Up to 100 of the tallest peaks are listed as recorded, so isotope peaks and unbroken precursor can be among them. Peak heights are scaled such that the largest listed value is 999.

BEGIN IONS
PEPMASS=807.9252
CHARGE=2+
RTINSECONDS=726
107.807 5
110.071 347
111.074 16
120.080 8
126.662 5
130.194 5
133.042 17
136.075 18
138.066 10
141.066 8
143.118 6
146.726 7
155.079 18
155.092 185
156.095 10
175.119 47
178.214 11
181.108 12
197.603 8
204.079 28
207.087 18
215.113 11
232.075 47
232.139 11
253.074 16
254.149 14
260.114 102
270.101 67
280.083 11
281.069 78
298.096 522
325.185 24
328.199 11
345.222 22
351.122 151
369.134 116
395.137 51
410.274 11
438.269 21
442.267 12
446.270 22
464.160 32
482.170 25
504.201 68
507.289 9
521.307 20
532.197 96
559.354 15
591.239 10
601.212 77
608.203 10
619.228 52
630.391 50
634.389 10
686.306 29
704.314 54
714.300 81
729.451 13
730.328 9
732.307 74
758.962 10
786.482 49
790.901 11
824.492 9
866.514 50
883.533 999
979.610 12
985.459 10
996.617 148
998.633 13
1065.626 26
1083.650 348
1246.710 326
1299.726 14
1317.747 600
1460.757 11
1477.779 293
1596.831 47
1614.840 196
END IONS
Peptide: HC(+57.02)AYSLPGVALTLGR, 99%
Calculated monoisotopic mass: 1613.8348 Da
Error: +0.7 ppm
Cleavages seen: 14 of 14
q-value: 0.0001
Measured neutral mass: 1613.836 Da
Order not shown by the fragments: none
Labelled peaks: imm H at 110.071 | imm H M+1 at 111.074 | imm C(cam) at 133.042 | imm Y at 136.075 | int PG at 155.079 | y1 at 175.119 | int C(+57.02)A-CO at 204.079 | y2-NH3 at 215.113 | int C(+57.02)A at 232.075 | y2 at 232.139 | int PGV at 254.149 | a2 at 270.101 | b2-H2O at 280.083 | b2 at 298.096 | int PGVA at 325.185 | y3-NH3 at 328.199 | y3 at 345.222 | b3-H2O at 351.122 | b3 at 369.134 | int C(+57.02)AY at 395.137 | int PGVAL at 438.269 | y9++ at 442.267 | y4 at 446.270 | int C(+57.02)AYS at 482.170 | a4 at 504.201 | b4 at 532.197 | y5 at 559.354 | b5-H2O at 601.212 | b5 at 619.228 | y6 at 630.391 | a6 at 704.314 | b6-H2O at 714.300 | y7 at 729.451 | b6 at 732.307 | y8 at 786.482 | y9-NH3 at 866.514 | y9 at 883.533 | b9 at 985.459 | y10 at 996.617 | y11-H2O at 1065.626 | y11 at 1083.650 | y12 at 1246.710 | y13-H2O at 1299.726 | y13 at 1317.747 | y14-NH3 at 1460.757 | y14 at 1477.779 | precursor at 1614.840

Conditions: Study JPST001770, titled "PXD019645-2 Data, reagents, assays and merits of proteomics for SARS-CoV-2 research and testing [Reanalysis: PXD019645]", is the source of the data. Protease used: trypsin. Measurements were performed with Orbitrap Fusion Lumos as the instrument.